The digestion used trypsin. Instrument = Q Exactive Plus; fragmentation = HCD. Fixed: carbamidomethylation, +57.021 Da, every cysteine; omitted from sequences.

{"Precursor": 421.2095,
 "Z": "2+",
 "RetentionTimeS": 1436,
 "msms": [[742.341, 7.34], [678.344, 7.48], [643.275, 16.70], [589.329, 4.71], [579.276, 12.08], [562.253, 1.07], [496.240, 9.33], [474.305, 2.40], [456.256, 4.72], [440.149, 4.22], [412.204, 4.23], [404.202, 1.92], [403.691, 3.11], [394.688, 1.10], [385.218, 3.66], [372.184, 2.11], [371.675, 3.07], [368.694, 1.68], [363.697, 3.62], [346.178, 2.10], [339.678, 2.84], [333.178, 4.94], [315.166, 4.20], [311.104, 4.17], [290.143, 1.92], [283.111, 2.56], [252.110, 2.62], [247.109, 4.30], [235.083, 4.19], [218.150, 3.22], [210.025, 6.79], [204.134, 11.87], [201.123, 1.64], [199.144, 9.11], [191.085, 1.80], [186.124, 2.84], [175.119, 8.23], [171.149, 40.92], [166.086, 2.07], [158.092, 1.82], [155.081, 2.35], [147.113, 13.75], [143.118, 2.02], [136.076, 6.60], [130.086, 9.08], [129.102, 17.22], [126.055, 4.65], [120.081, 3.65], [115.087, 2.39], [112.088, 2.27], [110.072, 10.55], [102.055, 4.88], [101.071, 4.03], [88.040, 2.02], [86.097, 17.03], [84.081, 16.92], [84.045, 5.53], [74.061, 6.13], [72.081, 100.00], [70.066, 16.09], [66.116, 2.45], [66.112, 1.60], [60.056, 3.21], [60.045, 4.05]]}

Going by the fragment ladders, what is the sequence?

Neutral mass 840.404 Da (precursor m/z 421.2095, 2+).

y series | from C-terminus | start H2O + H+ (19.018):
y1 147.113: +128.095 = K
y2 204.134: +57.021 = G
y3 333.178: +129.044 = E
y4 496.240: +163.062 = Y
y5 643.275: +147.035 = M(+15.99)
y6 742.341: +99.066 = V
MH+ exceeds the last y ion by 99.07, corresponding to V

b ions in order from the N-terminus, measured from a proton (1.007):
b2 199.144: +198.137 = a mass that would fit V + V
b3 346.178: +147.034 = M(+15.99)

The spectrum is assigned to VVM[Oxidation]YEGK, calculated mass 840.405 Da.

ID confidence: 99%
What each peak is: 72.08 -> V immonium, 84.05 -> E-H2O immonium, 84.08 -> K-NH3 immonium, 102.06 -> E immonium, 129.10 -> y1-H2O, 130.09 -> y1-NH3, 136.08 -> Y immonium, 147.11 -> y1, 171.15 -> a2, 186.12 -> y2-H2O, 199.14 -> b2, 204.13 -> y2, 247.11 -> VM[Oxidation] internal, 283.11 -> M[Oxidation]Y-CO internal, 311.10 -> M[Oxidation]Y internal, 315.17 -> y3-H2O, 333.18 -> y3, 339.68 -> y6-CH4SO++, 346.18 -> b3, 371.68 -> y6++, 412.20 -> p-H2O++, 440.15 -> M[Oxidation]YE internal, 496.24 -> y4, 579.28 -> y5-CH4SO, 643.28 -> y5, 678.34 -> y6-CH4SO, 742.34 -> y6